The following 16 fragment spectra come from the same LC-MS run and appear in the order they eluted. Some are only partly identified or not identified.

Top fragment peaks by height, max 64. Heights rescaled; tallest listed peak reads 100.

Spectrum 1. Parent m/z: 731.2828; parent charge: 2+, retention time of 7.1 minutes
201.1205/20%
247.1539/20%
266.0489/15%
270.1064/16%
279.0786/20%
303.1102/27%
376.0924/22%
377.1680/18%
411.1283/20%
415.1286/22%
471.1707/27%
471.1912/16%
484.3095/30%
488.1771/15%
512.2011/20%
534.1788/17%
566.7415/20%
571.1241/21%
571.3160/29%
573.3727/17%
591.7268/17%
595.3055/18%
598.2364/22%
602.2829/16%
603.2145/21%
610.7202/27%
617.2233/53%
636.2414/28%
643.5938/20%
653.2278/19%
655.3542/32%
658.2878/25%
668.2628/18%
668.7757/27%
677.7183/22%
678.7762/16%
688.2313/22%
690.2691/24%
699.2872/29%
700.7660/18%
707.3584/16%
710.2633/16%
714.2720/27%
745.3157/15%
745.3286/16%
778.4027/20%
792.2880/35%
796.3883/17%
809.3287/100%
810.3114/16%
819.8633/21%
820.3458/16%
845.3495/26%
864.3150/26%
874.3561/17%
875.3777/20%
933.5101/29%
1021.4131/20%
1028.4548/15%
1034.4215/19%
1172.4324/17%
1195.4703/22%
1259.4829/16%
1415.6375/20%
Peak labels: y4+ = 598.2364, y6+ = 809.3287, y9+ = 1172.4324, y10+ = 1259.4829, b4+ = 377.1680, y6-NH3+ = 792.2880, y8-CH4SO+ = 1021.4131, y10-CH4SO+ = 1195.4703, p-CH4SO++ = 699.2872
ID: TTSSM[Oxidation]EPNEMM[Dioxidation]R
Estimated probability: 20%
Runners-up: TTSSM[Oxidation]EPNEM[Dioxidation]MR, 20%

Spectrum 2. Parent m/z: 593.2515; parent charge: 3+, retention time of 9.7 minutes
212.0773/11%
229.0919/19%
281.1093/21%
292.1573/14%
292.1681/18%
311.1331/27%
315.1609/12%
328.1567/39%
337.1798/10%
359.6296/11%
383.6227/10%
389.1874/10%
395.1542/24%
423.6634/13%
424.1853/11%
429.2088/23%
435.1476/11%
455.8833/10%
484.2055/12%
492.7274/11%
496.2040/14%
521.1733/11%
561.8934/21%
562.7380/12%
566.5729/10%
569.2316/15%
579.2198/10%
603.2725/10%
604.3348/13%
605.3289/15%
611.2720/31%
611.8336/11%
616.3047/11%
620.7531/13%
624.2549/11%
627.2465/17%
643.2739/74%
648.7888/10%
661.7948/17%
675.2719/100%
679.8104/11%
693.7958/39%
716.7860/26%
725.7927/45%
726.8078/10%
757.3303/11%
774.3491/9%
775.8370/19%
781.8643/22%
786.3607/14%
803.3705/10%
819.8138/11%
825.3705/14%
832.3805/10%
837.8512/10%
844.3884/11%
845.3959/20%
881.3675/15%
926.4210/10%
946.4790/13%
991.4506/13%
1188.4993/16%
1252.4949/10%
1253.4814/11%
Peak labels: y8++ = 569.2316, y9+ = 1252.4949, y10++ = 675.2719, y11++ = 725.7927, b2+ = 229.0919, b3+ = 328.1567, b4+ = 429.2088, y6-H2O+ = 825.3705, y10-CH4SO++ = 643.2739, y11-CH4SO++ = 693.7958, y11-H2O++ = 716.7860, b3-NH3+ = 311.1331, b6-NH3+ = 624.2549
ID: NNVTPDMM[Dioxidation]EEM[Oxidation]YKK
Estimated probability: 25%
Runners-up: NNVTPDM[Dioxidation]MEEM[Oxidation]YKK, 10%

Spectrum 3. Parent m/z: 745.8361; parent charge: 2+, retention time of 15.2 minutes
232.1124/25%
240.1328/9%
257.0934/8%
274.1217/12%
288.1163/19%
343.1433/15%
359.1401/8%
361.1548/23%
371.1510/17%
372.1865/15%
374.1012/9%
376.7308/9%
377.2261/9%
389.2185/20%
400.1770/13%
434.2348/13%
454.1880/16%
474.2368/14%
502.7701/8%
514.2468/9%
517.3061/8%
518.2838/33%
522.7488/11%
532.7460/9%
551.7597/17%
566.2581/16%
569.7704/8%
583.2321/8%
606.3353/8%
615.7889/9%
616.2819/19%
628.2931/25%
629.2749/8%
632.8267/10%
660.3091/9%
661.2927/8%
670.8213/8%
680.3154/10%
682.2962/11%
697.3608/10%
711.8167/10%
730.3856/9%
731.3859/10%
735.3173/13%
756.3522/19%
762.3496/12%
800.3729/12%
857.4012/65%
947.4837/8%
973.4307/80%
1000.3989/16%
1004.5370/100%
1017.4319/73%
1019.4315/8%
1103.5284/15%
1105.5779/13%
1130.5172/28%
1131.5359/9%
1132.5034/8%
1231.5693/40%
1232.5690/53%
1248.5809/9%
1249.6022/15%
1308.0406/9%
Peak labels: y3+ = 514.2468, y5+ = 628.2931, y6+ = 756.3522, y7+ = 857.4012, y8+ = 1017.4319, y9+ = 1130.5172, y10+ = 1231.5693, y10++ = 616.2819, b3+ = 361.1548, b4+ = 474.2368, b6+ = 735.3173, y8-NH3+ = 1000.3989, b3-H2O+ = 343.1433, a2+ = 232.1124, y10+ iso1 = 1232.5690
ID: C[Carbamidomethyl]VTLC[Carbamidomethyl]TQGGHW[Oxidation]R
Estimated probability: 65%
Runners-up: C[Carbamidomethyl]VTLC[Carbamidomethyl]TQGGH[Oxidation]WR, 5%

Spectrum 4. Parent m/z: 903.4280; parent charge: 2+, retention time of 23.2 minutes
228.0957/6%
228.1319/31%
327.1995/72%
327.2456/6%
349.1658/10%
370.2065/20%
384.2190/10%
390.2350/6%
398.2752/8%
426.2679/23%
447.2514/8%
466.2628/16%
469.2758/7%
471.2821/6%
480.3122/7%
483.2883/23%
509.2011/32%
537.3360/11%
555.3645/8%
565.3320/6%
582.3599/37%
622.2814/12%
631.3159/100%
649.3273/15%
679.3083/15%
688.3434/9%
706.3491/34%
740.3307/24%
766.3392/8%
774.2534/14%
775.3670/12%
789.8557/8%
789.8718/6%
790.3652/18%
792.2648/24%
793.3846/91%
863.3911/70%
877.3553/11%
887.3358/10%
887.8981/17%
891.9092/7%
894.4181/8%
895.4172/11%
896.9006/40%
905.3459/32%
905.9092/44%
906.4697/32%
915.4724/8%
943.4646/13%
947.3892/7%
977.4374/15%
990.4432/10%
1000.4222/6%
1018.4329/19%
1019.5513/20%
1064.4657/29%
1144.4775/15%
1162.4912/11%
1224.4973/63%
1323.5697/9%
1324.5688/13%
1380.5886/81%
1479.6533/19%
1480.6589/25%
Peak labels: y3+ = 349.1658, y4+ = 509.2011, y5+ = 622.2814, y6+ = 679.3083, y7+ = 766.3392, y8+ = 863.3911, y9+ = 977.4374, y10+ = 1064.4657, y11+ = 1224.4973, y12+ = 1323.5697, y13+ = 1380.5886, y14+ = 1479.6533, y14++ = 740.3307, y15++ = 789.8718, b2+ = 228.1319, b3+ = 327.1995, b4+ = 426.2679, b5+ = 483.2883, b6+ = 582.3599, b9+ = 943.4646, b5-NH3+ = 466.2628, b6-NH3+ = 565.3320, a4+ = 398.2752, a9+ = 915.4724, p-H2O++ = 894.4181, internal-NVVG = 370.2065, y12+ iso1 = 1324.5688, y14+ iso1 = 1480.6589
ID: INVVGVC[Carbamidomethyl]SNPSGLC[Carbamidomethyl]SDK
Estimated probability: 99%

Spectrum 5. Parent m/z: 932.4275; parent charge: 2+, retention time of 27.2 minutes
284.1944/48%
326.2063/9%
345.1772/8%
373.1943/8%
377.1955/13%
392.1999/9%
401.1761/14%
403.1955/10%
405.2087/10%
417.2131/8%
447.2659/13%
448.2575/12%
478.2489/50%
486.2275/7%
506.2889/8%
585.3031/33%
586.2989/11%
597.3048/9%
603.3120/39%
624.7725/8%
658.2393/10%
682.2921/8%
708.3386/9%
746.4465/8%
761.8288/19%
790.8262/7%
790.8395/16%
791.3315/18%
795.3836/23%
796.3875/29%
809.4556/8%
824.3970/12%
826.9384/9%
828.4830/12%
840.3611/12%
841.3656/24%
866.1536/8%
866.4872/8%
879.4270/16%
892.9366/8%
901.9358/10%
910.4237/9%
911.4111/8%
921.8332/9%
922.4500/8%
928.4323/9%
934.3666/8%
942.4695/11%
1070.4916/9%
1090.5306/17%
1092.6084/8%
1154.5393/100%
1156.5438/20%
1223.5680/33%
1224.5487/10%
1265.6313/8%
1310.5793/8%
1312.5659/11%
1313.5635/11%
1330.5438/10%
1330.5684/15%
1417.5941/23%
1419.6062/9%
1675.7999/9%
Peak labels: y4+ = 478.2489, y7+ = 795.3836, y8+ = 910.4237, y11+ = 1330.5684, y12+ = 1417.5941, y13++ = 790.8395, y14++ = 840.3611, b3+ = 284.1944, b4+ = 447.2659, y11-H2O+ = 1312.5659, y11-NH3+ = 1313.5635
ID: IAVYSC[Carbamidomethyl]P[Oxidation]FDGM[Oxidation]ITETK
Estimated probability: 30%

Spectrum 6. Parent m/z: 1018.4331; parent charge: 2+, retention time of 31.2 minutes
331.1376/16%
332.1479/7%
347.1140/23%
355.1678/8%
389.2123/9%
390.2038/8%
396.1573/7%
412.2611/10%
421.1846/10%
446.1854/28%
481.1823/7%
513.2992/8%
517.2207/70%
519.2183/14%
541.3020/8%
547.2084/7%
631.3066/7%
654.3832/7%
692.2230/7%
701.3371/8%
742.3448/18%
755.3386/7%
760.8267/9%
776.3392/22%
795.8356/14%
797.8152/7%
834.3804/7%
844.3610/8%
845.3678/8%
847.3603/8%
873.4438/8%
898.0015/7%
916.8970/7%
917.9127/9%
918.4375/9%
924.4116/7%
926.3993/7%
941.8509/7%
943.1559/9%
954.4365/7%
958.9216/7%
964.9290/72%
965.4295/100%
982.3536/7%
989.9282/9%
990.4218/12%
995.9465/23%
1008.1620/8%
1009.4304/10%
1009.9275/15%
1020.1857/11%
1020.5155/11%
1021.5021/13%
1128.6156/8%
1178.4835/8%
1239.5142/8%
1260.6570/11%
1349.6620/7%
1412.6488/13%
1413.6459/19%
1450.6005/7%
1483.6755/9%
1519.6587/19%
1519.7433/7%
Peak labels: no assignments
ID: no confident match

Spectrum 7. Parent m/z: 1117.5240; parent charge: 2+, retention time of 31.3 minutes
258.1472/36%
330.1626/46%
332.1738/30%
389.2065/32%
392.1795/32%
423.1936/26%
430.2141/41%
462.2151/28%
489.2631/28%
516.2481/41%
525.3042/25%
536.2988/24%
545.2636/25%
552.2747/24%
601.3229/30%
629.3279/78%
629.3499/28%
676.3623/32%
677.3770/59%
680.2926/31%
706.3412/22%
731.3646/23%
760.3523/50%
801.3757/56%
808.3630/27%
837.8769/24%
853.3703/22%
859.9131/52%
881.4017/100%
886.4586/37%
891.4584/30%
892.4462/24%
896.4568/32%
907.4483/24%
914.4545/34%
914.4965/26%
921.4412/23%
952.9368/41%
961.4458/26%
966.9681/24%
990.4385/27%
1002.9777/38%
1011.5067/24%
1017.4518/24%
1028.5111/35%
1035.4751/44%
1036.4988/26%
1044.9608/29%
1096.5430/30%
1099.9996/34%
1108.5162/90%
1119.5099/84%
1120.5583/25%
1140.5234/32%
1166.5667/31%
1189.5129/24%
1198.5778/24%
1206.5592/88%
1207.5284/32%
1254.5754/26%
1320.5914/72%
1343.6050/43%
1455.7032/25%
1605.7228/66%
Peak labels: y3+ = 389.2065, y4+ = 552.2747, y11+ = 1206.5592, y12+ = 1320.5914, y15+ = 1605.7228, y16++ = 859.9131, y17++ = 952.9368, b3+ = 330.1626, b4+ = 516.2481, b5+ = 629.3279, b7+ = 801.3757, b8+ = 914.4545, b9+ = 1028.5111, y2-NH3+ = 258.1472, b8-H2O+ = 896.4568, a8+ = 886.4586, p-H2O++ = 1108.5162
ID: SLEWIGDINPNN[Deamidated]GGTIYNQK
Estimated probability: 65%
Runners-up: SLEWIGDINPN[Deamidated]NGGTIYNQK, 15%

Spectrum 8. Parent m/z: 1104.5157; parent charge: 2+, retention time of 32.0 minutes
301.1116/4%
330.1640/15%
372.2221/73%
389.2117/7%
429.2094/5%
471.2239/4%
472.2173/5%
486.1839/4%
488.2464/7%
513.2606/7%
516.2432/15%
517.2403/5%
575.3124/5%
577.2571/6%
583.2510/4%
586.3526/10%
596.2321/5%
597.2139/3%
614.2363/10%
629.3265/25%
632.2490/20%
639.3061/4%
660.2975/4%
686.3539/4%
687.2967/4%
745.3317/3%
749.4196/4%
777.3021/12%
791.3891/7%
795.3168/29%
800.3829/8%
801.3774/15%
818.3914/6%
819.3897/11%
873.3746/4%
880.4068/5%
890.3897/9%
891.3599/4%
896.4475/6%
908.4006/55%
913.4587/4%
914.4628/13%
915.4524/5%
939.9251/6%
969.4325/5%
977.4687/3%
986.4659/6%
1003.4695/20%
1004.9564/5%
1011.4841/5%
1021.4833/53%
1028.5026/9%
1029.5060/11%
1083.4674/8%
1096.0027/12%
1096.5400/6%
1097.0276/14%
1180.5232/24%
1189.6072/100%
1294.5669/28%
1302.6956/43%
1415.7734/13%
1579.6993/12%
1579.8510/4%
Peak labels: y3+ = 389.2117, y5+ = 639.3061, y9+ = 969.4325, y10+ = 1083.4674, y11+ = 1180.5232, y12+ = 1294.5669, y15+ = 1579.6993, y17++ = 939.9251, b3+ = 330.1640, b4+ = 516.2432, b5+ = 629.3265, b6+ = 686.3539, b7+ = 801.3774, b8+ = 914.4628, b9+ = 1028.5026, b8-H2O+ = 896.4475, b9-NH3+ = 1011.4841, a4+ = 488.2464, p-NH3++ = 1096.0027, internal-LEW = 429.2094, internal-WIGD = 472.2173, b9+ iso1 = 1029.5060
ID: SLEWIGDINPNN[Deamidated]GGTSYNQK
Estimated probability: 90%

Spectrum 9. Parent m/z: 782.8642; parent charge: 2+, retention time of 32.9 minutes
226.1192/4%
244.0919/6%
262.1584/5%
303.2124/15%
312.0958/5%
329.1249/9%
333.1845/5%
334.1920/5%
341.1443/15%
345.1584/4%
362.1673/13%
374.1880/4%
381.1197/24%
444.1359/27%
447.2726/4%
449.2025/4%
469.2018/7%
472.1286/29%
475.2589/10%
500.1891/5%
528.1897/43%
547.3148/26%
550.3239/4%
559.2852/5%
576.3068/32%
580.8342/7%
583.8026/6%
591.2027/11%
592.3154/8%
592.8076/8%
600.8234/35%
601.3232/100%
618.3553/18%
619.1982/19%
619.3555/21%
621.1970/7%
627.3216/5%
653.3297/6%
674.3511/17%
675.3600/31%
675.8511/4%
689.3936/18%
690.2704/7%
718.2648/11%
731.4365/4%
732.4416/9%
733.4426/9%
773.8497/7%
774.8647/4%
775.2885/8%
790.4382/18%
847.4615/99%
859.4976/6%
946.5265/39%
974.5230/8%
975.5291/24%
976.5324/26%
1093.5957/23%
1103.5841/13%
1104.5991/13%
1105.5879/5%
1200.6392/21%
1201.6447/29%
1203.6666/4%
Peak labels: y2+ = 303.2124, y4+ = 475.2589, y5+ = 576.3068, y6+ = 689.3936, y7+ = 790.4382, y8+ = 847.4615, y9+ = 946.5265, y10+ = 1093.5957, y11++ = 627.3216, b3+ = 312.0958, b4+ = 472.1286, b5+ = 619.1982, b6+ = 718.2648, b7+ = 775.2885, y5-NH3+ = 559.2852, a4+ = 444.1359, a5+ = 591.2027, a6+ = 690.2704, p-H2O++ = 773.8497, internal-PAC[Carbamidomethyl] = 329.1249
ID: C[Pyro-carbamidomethyl]PAC[Carbamidomethyl]FVGTITGDKR
Estimated probability: 70%

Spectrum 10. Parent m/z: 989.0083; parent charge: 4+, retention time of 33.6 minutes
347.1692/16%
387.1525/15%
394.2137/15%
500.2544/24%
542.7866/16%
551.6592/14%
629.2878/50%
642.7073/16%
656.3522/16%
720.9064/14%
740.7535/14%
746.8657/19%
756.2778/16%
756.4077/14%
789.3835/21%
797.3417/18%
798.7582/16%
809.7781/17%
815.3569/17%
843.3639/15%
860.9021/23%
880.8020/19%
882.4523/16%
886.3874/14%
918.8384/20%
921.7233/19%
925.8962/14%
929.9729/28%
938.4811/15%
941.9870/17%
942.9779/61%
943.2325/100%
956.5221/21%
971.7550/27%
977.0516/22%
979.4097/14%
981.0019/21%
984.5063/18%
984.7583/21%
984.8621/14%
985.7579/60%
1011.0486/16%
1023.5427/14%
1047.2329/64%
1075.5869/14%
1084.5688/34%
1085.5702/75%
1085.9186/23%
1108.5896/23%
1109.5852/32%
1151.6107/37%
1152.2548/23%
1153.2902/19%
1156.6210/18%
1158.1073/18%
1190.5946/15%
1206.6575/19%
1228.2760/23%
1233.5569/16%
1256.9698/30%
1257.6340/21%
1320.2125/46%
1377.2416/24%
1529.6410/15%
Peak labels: y7+ = 789.3835, y10+ = 1084.5688, y10++ = 542.7866, y13++ = 720.9064, y19++ = 1011.0486, y20++ = 1075.5869, y22++ = 1206.6575, y25++ = 1320.2125, y26+++ = 918.8384, y27+++ = 956.5221, y36+++ = 1256.9698, y36++++ = 942.9779, b5+ = 500.2544, b6+ = 629.2878, b8+ = 815.3569, b9+ = 886.3874, b8-H2O+ = 797.3417, p-H2O++++ = 984.5063, p-NH3++++ = 984.7583, internal-EADA = 387.1525, y36++++ iso1 = 943.2325
ID: AISNNEADAVTLDGGLVYEAGLKPNN[Deamidated]LKPVVAEFHGTK
Estimated probability: 45%
Runners-up: AISNNEADAVTLDGGLVYEAGLKPN[Deamidated]NLKPVVAEFHGTK, 30%

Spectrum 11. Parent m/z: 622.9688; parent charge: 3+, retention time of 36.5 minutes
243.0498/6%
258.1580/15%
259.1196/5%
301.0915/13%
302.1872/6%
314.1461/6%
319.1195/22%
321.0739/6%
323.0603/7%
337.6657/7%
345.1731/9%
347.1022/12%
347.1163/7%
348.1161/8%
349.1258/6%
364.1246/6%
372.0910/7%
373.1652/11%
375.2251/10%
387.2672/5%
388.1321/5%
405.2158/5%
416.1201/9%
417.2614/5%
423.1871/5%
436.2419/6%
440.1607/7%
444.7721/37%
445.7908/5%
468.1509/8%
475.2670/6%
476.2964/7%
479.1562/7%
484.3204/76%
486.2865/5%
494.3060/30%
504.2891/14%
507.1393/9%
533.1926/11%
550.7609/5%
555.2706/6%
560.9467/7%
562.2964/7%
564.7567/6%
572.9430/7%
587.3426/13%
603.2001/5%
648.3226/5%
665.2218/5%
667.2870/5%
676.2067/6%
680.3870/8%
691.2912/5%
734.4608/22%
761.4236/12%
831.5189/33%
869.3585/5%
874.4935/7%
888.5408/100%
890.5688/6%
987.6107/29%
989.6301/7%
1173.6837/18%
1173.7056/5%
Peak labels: y3+ = 387.2672, y4+ = 484.3204, y6+ = 734.4608, y7+ = 831.5189, y8+ = 888.5408, y8++ = 444.7721, y9+ = 987.6107, y9++ = 494.3060, y10+ = 1173.6837, y10++ = 587.3426, y11++ = 680.3870, b3+ = 347.1022, b4+ = 507.1393, internal-C[Carbamidomethyl]W-CO = 319.1195, internal-C[Carbamidomethyl]W = 347.1163, internal-WW = 373.1652, internal-C[Carbamidomethyl]WW = 533.1926
ID: DAC[Carbamidomethyl]C[Carbamidomethyl]WWVGPLHPVIR isolated at M+1
Estimated probability: 99%

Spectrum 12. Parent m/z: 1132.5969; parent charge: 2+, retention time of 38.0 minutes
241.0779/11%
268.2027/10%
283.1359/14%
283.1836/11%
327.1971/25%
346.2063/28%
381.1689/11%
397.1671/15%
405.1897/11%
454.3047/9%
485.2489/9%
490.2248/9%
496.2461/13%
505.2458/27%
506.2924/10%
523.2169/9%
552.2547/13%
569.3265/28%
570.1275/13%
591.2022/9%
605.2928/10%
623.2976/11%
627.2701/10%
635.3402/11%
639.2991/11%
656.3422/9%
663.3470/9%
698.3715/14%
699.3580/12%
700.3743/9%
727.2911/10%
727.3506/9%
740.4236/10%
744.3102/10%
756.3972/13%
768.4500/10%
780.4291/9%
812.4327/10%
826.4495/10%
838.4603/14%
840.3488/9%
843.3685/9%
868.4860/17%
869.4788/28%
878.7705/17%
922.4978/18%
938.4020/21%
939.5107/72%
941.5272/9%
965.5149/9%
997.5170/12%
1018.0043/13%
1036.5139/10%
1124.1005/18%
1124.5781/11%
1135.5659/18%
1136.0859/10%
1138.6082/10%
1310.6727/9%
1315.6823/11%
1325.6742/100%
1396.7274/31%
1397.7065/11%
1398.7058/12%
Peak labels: y3+ = 346.2063, y11+ = 1325.6742, y11++ = 663.3470, y12+ = 1396.7274, b3+ = 327.1971, b5+ = 569.3265, b6+ = 698.3715, b8+ = 868.4860, b9+ = 939.5107, y18-NH3++ = 1018.0043, b9-NH3+ = 922.4978, p-NH3++ = 1124.1005
ID: LVNLEEGLAPTYQDVLYQAK
Estimated probability: 60%

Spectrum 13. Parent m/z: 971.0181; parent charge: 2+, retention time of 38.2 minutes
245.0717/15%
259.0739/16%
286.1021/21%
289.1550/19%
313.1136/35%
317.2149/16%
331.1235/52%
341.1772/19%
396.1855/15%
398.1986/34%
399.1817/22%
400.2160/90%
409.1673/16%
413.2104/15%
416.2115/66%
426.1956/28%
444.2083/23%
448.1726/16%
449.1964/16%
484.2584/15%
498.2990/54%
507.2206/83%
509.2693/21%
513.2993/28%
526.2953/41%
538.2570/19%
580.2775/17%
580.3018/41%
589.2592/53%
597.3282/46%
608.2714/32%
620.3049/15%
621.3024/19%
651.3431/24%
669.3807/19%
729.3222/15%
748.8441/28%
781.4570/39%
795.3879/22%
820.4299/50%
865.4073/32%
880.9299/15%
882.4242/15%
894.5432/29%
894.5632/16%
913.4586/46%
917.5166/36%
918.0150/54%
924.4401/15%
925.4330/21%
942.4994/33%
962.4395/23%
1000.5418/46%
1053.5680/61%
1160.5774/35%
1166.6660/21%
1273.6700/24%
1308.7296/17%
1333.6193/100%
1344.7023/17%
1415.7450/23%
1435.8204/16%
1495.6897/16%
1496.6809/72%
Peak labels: y4+ = 507.2206, y5+ = 620.3049, y9+ = 1000.5418, y10+ = 1160.5774, y11+ = 1273.6700, y12+ = 1344.7023, y13+ = 1415.7450, b5+ = 413.2104, b6+ = 526.2953, b7+ = 597.3282, b9+ = 781.4570, y16-NH3++ = 820.4299, b5-NH3+ = 396.1855, b6-NH3+ = 509.2693, b7-NH3+ = 580.3018, b8-NH3+ = 651.3431, a6+ = 498.2990
ID: LGNAGIAALC[Carbamidomethyl]PGLLLP[Oxidation]SC[Carbamidomethyl]K
Estimated probability: 30%

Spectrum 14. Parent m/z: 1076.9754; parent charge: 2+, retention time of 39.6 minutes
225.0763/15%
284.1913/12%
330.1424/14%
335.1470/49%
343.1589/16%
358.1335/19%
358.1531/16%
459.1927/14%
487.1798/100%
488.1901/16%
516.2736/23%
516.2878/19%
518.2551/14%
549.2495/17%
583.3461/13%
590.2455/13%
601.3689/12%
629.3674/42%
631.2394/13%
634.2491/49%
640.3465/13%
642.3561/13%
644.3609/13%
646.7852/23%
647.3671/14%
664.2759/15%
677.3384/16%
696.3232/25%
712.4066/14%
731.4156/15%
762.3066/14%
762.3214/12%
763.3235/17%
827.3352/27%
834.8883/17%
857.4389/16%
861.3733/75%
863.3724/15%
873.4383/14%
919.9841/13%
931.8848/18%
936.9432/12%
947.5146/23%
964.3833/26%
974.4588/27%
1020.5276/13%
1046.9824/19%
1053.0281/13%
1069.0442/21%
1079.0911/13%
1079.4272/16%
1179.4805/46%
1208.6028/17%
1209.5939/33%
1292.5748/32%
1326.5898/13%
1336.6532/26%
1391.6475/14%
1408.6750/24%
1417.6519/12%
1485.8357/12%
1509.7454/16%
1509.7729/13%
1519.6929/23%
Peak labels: y2+ = 335.1470, y4+ = 549.2495, y5+ = 664.2759, y6+ = 827.3352, y7+ = 964.3833, y10+ = 1179.4805, y10++ = 590.2455, y11+ = 1292.5748, y11++ = 646.7852, y12+ = 1391.6475, y12++ = 696.3232, y13+ = 1519.6929, b4+ = 487.1798, b5+ = 634.2491, b6+ = 762.3066, b7+ = 861.3733, b8+ = 974.4588, b12+ = 1326.5898, a3+ = 330.1424, internal-LEFQ = 518.2551
ID: C[Pyro-carbamidomethyl]TLEFQVITGGHYDVDC[Carbamidomethyl]R
Estimated probability: 70%

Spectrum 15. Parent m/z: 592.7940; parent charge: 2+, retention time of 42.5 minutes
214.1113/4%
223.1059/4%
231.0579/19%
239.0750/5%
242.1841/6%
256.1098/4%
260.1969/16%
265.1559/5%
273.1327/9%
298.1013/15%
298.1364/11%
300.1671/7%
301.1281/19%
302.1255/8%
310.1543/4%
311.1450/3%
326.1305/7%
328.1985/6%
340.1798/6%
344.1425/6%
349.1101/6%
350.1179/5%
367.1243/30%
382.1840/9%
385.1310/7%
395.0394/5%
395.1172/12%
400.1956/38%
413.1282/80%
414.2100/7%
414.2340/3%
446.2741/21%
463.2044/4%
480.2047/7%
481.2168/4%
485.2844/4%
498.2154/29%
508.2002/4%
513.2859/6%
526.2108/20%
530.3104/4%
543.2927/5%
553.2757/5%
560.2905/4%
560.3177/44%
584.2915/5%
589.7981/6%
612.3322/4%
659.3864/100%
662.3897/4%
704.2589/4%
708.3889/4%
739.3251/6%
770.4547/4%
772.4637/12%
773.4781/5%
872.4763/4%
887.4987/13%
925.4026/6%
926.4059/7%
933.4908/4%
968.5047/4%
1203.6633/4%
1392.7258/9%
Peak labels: y2+ = 260.1969, y3+ = 446.2741, y4+ = 560.3177, y5+ = 659.3864, y6+ = 772.4637, y7+ = 887.4987, b3+ = 298.1013, b4+ = 413.1282, b5+ = 526.2108, b7+ = 739.3251, b8+ = 925.4026, y2-H2O+ = 242.1841, y4-NH3+ = 543.2927, b4-H2O+ = 395.1172, b5-H2O+ = 508.2002, a5+ = 498.2154, p-NH3++ = 584.2915, internal-NW-CO = 273.1327, internal-WL = 300.1671, internal-NW = 301.1281, internal-VNW = 400.1956, internal-NWL = 414.2100, b8+ iso1 = 926.4059
ID: EAD[Dehydrated]DIVNWLK
Estimated probability: 55%
Runners-up: E[Dehydrated]ADDIVNWLK, 35%

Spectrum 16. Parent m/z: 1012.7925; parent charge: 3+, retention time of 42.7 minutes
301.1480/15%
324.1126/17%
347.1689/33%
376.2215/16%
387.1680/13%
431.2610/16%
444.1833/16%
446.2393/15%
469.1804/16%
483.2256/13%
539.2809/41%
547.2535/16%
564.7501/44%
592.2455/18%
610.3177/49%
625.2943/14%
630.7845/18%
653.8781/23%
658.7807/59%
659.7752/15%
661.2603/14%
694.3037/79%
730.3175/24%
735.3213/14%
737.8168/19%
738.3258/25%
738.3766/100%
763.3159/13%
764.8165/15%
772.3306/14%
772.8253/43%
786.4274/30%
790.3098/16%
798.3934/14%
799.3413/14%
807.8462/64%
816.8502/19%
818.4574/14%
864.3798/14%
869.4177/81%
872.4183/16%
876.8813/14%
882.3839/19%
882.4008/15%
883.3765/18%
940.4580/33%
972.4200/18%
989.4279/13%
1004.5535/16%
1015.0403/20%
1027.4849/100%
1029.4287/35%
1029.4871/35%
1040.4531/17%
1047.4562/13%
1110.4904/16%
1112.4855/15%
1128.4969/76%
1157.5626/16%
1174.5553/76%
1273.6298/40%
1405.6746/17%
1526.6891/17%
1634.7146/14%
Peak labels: y4+ = 376.2215, y5+ = 539.2809, y6+ = 610.3177, y8+ = 738.3766, y9+ = 869.4177, y10+ = 940.4580, y11+ = 1027.4849, y12+ = 1174.5553, y13+ = 1273.6298, b9+ = 1029.4287, b10+ = 1128.4969, b10-H2O+ = 1110.4904
ID: NPEYSSFFGVMGASSAMVFSAMGAAYGTAK
Estimated probability: 90%

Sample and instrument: Source species: Mus musculus. Sample details: material: spleen macrophages; health: beta-thalassemia; genotype: Hbbth3/+ (heterozygous beta1/beta2 globin deletion). Protein cleavage by trypsin. Analysis was carried out on timsTOF Pro 2.